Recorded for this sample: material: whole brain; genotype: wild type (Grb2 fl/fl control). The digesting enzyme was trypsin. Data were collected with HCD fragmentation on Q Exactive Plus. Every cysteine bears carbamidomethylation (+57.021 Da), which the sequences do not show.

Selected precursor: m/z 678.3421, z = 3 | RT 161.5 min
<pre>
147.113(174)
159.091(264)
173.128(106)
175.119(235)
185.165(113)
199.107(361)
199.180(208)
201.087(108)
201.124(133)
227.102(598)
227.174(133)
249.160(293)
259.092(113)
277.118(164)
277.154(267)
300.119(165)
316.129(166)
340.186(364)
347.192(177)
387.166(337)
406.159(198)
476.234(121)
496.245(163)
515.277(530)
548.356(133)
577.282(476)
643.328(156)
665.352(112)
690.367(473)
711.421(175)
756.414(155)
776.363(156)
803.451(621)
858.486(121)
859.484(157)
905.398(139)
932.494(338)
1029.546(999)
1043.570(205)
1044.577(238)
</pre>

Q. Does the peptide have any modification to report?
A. No, none to report.

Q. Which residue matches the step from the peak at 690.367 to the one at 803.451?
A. With a residue mass of 113.084, leucine or isoleucine (L/I) matches the gap of 113.084.

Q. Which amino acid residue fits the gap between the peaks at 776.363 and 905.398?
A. Difference 129.035, in line with glutamate (E) (residue mass 129.043).

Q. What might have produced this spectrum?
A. WEALFEEVPELLTEAEK, 0.99

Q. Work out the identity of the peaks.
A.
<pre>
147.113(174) y1
159.091(264) W immonium
173.128(106) none
175.119(235) none
185.165(113) none
199.107(361) internal-PE-CO
199.180(208) internal-LL-CO
201.087(108) internal-EA
201.124(133) none
227.102(598) internal-PE
227.174(133) internal-LL
249.160(293) none
259.092(113) internal-EE
277.118(164) internal-FE
277.154(267) none
300.119(165) none
316.129(166) b2
340.186(364) internal-PEL
347.192(177) y3
387.166(337) b3
406.159(198) internal-FEE
476.234(121) y4
496.245(163) none
515.277(530) y9^2+
548.356(133) none
577.282(476) y5
643.328(156) none
665.352(112) none
690.367(473) y6
711.421(175) none
756.414(155) none
776.363(156) b6
803.451(621) y7
858.486(121) none
859.484(157) none
905.398(139) b7
932.494(338) y8
1029.546(999) y9
1043.570(205) none
1044.577(238) none
</pre>

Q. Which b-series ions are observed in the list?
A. b2, b3, b6 and b7.

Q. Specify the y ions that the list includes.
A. y1, y3, y4, y5, y6, y7, y8 and y9.